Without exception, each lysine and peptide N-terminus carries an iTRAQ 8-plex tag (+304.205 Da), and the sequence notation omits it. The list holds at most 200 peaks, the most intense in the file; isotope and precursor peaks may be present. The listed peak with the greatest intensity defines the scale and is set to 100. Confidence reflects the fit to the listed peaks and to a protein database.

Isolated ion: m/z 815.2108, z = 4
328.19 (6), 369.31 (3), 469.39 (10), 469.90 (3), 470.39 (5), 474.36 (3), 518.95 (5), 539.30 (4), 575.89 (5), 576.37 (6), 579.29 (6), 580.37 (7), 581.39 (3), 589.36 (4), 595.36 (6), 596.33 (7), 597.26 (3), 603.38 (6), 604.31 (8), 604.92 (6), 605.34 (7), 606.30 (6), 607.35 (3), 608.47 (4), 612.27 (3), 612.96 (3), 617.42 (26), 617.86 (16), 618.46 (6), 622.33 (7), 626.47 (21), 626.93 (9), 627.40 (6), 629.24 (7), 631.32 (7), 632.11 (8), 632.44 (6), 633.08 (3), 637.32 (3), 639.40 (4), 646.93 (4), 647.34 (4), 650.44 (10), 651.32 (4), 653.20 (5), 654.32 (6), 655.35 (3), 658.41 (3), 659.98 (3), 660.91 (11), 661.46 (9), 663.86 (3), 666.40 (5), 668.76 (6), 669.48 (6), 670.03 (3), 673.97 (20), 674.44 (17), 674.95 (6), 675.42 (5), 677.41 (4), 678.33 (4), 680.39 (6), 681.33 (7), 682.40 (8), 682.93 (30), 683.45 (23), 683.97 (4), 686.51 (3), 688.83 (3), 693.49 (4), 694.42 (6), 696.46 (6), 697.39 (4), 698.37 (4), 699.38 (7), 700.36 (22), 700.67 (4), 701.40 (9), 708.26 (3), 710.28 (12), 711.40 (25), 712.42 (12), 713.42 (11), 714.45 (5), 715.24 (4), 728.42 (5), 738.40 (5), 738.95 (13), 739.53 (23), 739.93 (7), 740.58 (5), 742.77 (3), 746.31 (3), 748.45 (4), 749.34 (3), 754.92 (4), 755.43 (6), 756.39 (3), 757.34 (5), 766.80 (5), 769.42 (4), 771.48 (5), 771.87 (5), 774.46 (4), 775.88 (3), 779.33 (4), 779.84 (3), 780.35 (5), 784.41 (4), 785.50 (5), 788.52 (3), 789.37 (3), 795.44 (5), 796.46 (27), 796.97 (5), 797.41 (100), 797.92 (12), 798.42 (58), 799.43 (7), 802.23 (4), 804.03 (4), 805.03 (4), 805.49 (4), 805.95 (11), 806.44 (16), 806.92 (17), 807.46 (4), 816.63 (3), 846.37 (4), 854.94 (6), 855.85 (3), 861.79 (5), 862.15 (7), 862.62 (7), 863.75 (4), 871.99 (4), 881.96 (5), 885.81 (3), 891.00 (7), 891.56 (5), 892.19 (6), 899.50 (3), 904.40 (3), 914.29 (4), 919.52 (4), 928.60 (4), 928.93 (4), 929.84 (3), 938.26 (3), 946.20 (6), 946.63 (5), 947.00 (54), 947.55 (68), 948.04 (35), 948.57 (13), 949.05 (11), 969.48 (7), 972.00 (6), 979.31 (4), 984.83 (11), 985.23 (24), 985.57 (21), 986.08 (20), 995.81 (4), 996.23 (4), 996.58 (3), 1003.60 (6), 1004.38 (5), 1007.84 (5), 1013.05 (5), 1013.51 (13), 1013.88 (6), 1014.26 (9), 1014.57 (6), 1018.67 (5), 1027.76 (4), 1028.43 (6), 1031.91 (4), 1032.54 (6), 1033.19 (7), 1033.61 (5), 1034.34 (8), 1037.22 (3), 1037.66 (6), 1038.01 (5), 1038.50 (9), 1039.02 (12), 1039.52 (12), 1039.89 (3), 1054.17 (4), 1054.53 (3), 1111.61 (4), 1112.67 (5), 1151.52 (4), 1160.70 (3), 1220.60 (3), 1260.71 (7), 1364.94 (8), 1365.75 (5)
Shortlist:
#1 KAEVNTIPGFDGVVKDAEEAVR via the M+1 peak, 90%
Modified residues: only the fixed ones
Monoisotopic mass: 3255.8231 Da
Explained intensity: 12%
Bonds covered: 9 of 21
Explained peaks: b3²⁺ 469.39, y4 474.36, y5 603.38, b6²⁺ 626.47, y9²⁺ 660.91, y6 674.44, b7²⁺ 682.93, y11²⁺ 738.95, y12²⁺ 796.46, y15²⁺ 947.00

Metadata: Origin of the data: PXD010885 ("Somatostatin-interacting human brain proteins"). Species of origin: Homo sapiens. Recorded for this sample: material: brain frontal lobe extract; clinical group: non-dementia postmortem; extract: streptavidin affinity capture eluate with biotinylated somatostatin peptide baits; mixed baits: SST28, SST14, SST14Δ7–10 control. Proteolysis was carried out with trypsin. MS/MS on Orbitrap Fusion ETD, fragmentation by CID. Fragment m/z values are accurate only to about 0.5.